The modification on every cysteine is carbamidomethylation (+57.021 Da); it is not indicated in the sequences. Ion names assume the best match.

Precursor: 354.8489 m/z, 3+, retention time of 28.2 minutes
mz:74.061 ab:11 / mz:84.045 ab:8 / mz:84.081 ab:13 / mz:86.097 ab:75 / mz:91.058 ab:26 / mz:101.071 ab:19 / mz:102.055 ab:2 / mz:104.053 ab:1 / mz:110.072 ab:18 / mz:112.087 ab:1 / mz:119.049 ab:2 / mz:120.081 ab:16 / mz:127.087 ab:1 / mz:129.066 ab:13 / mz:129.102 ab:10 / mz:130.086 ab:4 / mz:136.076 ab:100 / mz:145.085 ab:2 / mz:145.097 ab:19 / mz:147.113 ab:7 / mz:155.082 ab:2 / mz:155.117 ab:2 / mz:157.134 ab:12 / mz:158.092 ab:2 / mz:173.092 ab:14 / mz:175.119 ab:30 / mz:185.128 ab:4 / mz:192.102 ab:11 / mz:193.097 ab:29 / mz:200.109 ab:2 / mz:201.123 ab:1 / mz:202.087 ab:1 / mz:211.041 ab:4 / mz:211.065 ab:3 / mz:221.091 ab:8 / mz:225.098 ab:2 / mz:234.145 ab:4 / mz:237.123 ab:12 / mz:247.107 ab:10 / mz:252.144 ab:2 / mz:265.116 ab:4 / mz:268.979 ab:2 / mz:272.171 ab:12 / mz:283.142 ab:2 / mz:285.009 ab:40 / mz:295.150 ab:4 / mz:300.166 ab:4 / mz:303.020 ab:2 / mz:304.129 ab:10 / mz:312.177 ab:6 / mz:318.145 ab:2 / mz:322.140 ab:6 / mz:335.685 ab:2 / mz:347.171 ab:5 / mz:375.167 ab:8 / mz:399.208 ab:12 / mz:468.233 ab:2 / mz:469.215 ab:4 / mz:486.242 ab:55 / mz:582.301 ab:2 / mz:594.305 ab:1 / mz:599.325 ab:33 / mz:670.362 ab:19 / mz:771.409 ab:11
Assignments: 175.119 y_1+ +R, 312.177 y_2+ +H, 399.208 y_3+ +S, 200.109 y_3++, 486.242 y_4+ +S, 599.325 y_5+ +I, 300.166 y_5++, 670.362 y_6+ +A, 335.685 y_6++, 771.409 y_7+ +T, 129.066 b_2+ +AG, 158.092 y_1-NH3+, 295.150 y_2-NH3+, 468.233 y_4-H2O+, 469.215 y_4-NH3+, 582.301 y_5-NH3+, 375.167 b_4-H2O+, 101.071 a_2+, 145.097 TA-CO internal, 155.082 TA-H2O internal, 157.134 AI-CO internal, 173.092 TA internal, 185.128 AI internal, 193.097 GY-CO internal, 201.123 IS internal, 221.091 GY internal, 225.098 SH internal, 237.123 YT-CO internal, 247.107 YT-H2O internal, 265.116 YT internal, 304.129 GYT-H2O internal, 322.140 GYT internal, 74.061 imm T, 86.097 imm L/I, 110.072 imm H, 112.087 imm R-NH3, 136.076 imm Y
Possible identities:
* AGYTAISSHR | 99%
PTMs: none; Calculated mass: 1061.5254 Da; Intensity explained: 76%; Cleavages seen: 8 of 9; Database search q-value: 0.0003

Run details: Sample conditions: organism: human gut metagenome; material: feces. Cleaved with trypsin. The instrument used was Q Exactive HF.